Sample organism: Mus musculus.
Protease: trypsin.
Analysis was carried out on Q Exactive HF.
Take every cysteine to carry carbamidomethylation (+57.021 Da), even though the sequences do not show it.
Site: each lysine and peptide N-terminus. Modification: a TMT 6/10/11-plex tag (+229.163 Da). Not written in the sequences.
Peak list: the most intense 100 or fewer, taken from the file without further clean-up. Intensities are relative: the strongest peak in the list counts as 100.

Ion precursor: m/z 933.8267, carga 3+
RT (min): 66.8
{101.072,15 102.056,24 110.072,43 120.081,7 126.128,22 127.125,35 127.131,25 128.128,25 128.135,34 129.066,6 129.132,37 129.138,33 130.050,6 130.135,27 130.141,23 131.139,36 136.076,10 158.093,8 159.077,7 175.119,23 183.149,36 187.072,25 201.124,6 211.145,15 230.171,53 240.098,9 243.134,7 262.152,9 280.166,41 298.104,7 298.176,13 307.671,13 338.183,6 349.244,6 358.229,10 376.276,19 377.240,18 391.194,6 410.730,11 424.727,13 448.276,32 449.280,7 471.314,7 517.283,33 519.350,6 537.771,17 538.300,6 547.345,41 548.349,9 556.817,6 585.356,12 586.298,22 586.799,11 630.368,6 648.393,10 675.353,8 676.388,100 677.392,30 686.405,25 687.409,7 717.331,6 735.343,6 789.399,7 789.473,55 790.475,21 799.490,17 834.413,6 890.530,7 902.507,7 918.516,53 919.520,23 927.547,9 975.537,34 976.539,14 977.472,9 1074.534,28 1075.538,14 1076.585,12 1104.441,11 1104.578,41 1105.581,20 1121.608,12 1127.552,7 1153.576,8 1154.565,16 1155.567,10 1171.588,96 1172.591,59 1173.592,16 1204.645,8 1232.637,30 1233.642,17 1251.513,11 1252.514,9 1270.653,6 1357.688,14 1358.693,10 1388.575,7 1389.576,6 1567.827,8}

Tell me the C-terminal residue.
Arginine (R).

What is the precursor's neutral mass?
2798.458 Da, where the mass equals 3 times (m/z − 1.00728).

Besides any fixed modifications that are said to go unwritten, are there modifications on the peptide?
The answer is no.

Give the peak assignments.
175.119 [y1 +R]; 338.183 [y2 +Y]; 538.300 [y4 +TV]; 675.353 [y5 +H]; 789.399 [y6 +N]; 1074.534 [y9 +PST]; 537.771 [y9^2]; 1171.588 [y10 +P]; 586.298 [y10^2]; 1270.653 [y11 +V]; 1357.688 [y12 +S]; 1567.827 [y14 +PI]; 377.240 [b1 +F]; 448.276 [b2 +A]; 547.345 [b3 +V]; 676.388 [b4 +E]; 789.473 [b5 +L]; 918.516 [b6 +E]; 975.537 [b7 +G]; 1104.578 [b8 +E]; 1232.637 [b9 +Q]; 158.093 [y1-NH3]; 1153.576 [y10-H2O]; 1154.565 [y10-NH3]; 349.244 [a1]; 519.350 [a3]; 648.393 [a4]; 1076.585 [a8]; 1204.645 [a9]; 159.077 [internal EG-CO]; 183.149 [internal PI-CO]; 187.072 [internal EG]; 201.124 [internal IS]; 211.145 [internal PI]; 243.134 [internal EL]; 280.166 [internal PIS-H2O]; 298.176 [internal PIS]; 101.072 [imm(Q)]; 102.056 [imm(E)]; 110.072 [imm(H)]; 120.081 [imm(F)]; 136.076 [imm(Y)]; 230.171 [intact tag]; 126.128 [reporter]; 127.125 [reporter]; 127.131 [reporter]; 128.128 [reporter]; 128.135 [reporter]; 129.132 [reporter]; 129.138 [reporter]; 130.135 [reporter]; 130.141 [reporter]; 131.139 [reporter]; 449.280 [b2+i]; 548.349 [b3+i]; 586.799 [y10^2+i]; 677.392 [b4+i]; 790.475 [b5+i]; 919.520 [b6+i]; 976.539 [b7+i]; 1075.538 [y9+i]; 1105.581 [b8+i]; 1155.567 [y10-NH3+i]; 1172.591 [y10+i]; 1173.592 [y10+2i]; 1233.642 [b9+i]; 1358.693 [y12+i]

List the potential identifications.
FAVELEGEQPISVPPSTNHTVYR
Certainty: confident
Probable second peptide in the scan: QLNTIQNAEAVHFFCNYEESR [z=3] - 262.152 [y2]; 391.194 [y3]; 471.314 [b2]; 585.356 [b3]; 686.405 [b4]; 799.490 [b5]; 927.547 [b6]; 1104.441 [y8]; 1251.513 [y9]; 1388.575 [y10]